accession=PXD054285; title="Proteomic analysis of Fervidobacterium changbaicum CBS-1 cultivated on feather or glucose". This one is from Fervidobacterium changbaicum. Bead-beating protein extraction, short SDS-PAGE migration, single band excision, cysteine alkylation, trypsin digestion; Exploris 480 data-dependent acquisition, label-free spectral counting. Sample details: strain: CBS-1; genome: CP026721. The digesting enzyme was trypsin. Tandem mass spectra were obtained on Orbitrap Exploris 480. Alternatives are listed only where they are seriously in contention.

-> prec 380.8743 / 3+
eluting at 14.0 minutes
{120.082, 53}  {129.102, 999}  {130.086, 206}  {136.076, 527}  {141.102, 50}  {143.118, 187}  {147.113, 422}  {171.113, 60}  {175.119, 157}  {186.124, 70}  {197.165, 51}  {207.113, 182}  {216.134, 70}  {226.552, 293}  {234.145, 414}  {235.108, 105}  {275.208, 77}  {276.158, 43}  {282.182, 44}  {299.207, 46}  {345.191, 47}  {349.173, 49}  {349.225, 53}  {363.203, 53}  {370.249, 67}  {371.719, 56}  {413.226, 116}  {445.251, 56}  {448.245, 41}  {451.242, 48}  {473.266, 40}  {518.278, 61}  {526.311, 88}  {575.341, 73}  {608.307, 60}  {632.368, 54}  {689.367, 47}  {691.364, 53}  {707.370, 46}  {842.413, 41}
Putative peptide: KAVAYAM[Oxidation]DKK [0.99]
PTMs: oxidation on M7
Calculated monoisotopic mass: 1139.6009 Da
Precursor error: +0.2 ppm
Intensity explained: 50%
Bonds covered: 5 of 9
Taxon: Fervidobacterium changbaicum
Observed mass: 1139.601 Da
Stretches of unproven order: K1-V3, A6-D8
Fragment matches: 147.113 = y1 +K, 275.208 = y2 +K, 608.307 = y5 +AM[Oxidation]D, 842.413 = y7 +AY, 299.207 = b3 +KAV, 370.249 = b4 +A, 129.102 = y1-H2O, 130.086 = y1-NH3, 707.370 = y6-CH4SO, 282.182 = b3-NH3, 141.102 = b3-H2O^2+, 136.076 = imm(Y)